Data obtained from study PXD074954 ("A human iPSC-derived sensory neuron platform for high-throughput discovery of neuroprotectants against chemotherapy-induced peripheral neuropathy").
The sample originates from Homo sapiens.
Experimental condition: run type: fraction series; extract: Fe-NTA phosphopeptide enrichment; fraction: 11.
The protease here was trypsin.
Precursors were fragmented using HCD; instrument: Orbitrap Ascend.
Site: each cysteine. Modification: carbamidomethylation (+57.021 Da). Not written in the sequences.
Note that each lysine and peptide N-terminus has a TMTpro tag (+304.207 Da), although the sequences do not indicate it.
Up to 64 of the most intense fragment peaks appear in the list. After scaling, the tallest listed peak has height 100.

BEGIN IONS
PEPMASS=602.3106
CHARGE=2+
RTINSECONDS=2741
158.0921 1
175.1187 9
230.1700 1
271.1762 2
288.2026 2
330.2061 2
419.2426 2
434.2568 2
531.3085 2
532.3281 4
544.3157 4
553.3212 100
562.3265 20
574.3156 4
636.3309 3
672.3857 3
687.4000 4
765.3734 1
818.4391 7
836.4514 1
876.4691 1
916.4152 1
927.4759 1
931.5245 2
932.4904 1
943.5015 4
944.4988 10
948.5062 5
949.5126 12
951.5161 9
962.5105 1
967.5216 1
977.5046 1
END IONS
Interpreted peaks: p-H3PO4^2 at 553.32; y1 at 175.12; b5-H3PO4 at 818.44; b3-H3PO4 at 574.32; b4-H3PO4 at 687.40; y4 at 532.33; y6-H3PO4 at 672.39; y2 at 288.20; b6-H3PO4 at 931.52; y3 at 419.24; b1 at 434.26; y2-NH3 at 271.18; y1-NH3 at 158.09; b5 at 916.42
Sequence: EGT[Phospho]LMIR (confidence 0.99)
PTMs: phosphorylation on T3; Calculated mass: 1202.6055 Da; Error: +1.0 ppm; Share of listed intensity explained: 64%; Protein's organism: Homo sapiens; Measured neutral mass: 1202.607 Da; Order not fixed by the main ion series: G2-T3